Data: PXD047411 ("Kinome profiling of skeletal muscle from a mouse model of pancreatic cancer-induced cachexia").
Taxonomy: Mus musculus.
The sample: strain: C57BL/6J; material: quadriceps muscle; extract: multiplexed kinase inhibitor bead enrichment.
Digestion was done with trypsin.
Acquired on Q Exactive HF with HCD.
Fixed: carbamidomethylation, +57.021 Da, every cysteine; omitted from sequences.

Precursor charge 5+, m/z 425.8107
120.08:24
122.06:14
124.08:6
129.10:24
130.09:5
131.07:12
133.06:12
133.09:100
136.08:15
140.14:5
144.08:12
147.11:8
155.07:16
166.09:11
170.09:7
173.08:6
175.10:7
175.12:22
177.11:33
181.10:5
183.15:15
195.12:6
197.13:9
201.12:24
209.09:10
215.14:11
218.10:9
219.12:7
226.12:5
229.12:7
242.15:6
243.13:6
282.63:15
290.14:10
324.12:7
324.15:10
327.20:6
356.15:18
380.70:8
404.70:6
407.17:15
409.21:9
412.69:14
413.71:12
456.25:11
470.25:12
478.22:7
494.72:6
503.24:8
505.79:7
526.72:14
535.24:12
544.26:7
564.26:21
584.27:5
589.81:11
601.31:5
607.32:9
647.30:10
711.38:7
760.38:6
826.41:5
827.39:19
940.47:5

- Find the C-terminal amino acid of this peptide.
  Residue: arginine (R).

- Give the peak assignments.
  y1: 175.12
y2: 290.14
y4: 564.26
y4 2+: 282.63
y5 2+: 356.15
y6 2+: 412.69
y7 2+: 478.22
y8 2+: 535.24
b2: 226.12
y5-CH4SO: 647.30
y5-CH4SO 2+: 324.15
y6-CH4SO: 760.38
y6-CH4SO 2+: 380.70
y8-CH4SO 2+: 503.24
y8-NH3 2+: 526.72
b2-NH3: 209.09
b3-NH3: 324.12
b5-NH3: 584.27
b6-H2O: 711.38
b7-H2O: 826.41
b7-NH3: 827.39
b7-H2O 2+: 413.71
b8-NH3: 940.47
b8-H2O 2+: 470.25
int. IVN: 327.20
immonium F: 120.08

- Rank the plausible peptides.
  QPDLFKDIVNMLM(+15.99)HHDR
P(correct): 0.90
Other candidates: QPDLFKDIVNM(+15.99)LMHHDR (0.05)
The site of the modification is ambiguous.